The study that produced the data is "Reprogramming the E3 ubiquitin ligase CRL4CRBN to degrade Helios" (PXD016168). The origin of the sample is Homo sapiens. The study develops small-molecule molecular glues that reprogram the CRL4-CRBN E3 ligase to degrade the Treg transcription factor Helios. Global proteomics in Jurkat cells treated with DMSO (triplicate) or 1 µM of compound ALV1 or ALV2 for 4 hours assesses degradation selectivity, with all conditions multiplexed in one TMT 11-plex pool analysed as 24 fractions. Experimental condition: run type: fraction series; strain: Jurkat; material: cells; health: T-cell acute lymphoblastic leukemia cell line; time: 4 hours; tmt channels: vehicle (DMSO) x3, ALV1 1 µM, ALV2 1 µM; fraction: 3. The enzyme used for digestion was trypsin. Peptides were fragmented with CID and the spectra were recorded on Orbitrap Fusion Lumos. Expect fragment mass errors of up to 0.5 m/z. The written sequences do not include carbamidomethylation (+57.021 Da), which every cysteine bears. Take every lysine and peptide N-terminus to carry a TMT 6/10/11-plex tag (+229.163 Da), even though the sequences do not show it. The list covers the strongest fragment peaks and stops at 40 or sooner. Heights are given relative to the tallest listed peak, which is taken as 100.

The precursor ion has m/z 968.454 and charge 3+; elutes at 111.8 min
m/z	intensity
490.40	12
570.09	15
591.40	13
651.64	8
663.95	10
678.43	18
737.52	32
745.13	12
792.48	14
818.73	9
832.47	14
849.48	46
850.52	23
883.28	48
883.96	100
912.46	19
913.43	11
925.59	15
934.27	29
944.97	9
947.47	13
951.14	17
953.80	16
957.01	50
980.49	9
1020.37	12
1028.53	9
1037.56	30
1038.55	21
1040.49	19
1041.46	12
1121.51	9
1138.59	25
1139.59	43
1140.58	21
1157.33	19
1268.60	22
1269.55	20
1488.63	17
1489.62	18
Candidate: FM[Oxidation]CEVQVEGYNYTGMGNSTNK, almost certain, 99%
Elemental formula: C118[13C]8H193N29[15N]2O41S3; Cleavages seen: 14 of 20; From protein: ATP-dependent RNA helicase A (DHX9, Q08211); Precursor neutral mass: 2902.340 Da; Order taken from the database: F1-V5, G9-Y10, N20-K21
Identified fragments:
y14++ or b12++: 883.28
y6: 849.48
b7: 1139.59
y8: 1037.56
b13++: 934.27
y9: 1138.59
y6 isotope: 850.52
b8: 1268.60
b7 isotope: 1140.58
y8 isotope: 1038.55
b8 isotope: 1269.55
b18++: 1157.33
b5: 912.46
b6: 1040.49
b10 isotope: 1489.62
y4: 678.43
b10: 1488.63
y5: 792.48
y6-NH3: 832.47
y3: 591.40
b6 isotope: 1041.46
b10++: 745.13
y2: 490.40
b5 isotope: 913.43
y13++: 818.73
b7-H2O or y9-NH3: 1121.51
y7: 980.49
y10++: 651.64